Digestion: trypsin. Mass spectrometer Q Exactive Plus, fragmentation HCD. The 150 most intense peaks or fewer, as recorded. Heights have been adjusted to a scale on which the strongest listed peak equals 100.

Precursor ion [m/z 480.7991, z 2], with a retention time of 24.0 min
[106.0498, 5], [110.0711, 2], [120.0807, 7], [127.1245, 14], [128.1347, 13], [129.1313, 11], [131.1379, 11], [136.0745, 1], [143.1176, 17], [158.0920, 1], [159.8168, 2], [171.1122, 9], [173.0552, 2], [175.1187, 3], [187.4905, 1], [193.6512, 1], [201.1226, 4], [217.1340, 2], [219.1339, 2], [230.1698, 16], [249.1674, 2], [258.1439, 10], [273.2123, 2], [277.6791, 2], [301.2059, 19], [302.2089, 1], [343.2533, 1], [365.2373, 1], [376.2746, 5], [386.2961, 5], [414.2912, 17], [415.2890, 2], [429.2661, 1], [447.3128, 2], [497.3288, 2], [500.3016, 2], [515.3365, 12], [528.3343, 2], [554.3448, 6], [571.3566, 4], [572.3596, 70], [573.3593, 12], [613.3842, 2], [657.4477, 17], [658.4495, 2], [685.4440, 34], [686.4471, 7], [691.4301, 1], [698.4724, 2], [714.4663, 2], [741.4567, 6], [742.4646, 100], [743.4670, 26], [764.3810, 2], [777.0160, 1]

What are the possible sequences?
(tmt)-AITGLGLS
Est. probability: 99%
Next best: -

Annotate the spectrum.
106.0498 (y1), 219.1339 (y2), 301.2059 (b1), 414.2912 (b2), 515.3365 (b3), 572.3596 (b4), 685.4440 (b5), 742.4646 (b6), 201.1226 (y2-H2O), 258.1439 (y3-H2O), 497.3288 (b3-H2O), 554.3448 (b4-H2O), 273.2123 (a1), 386.2961 (a2), 657.4477 (a5), 714.4663 (a6), 143.1176 (internal-GL-CO), 171.1122 (internal-GL), 230.1698 (intact tag), 127.1245 (tag reporter), 128.1347 (tag reporter), 129.1313 (tag reporter), 131.1379 (tag reporter), 302.2089 (b1 iso1), 573.3593 (b4 iso1), 658.4495 (a5 iso1), 686.4471 (b5 iso1), 743.4670 (b6 iso1)

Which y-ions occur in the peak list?
y1 and y2.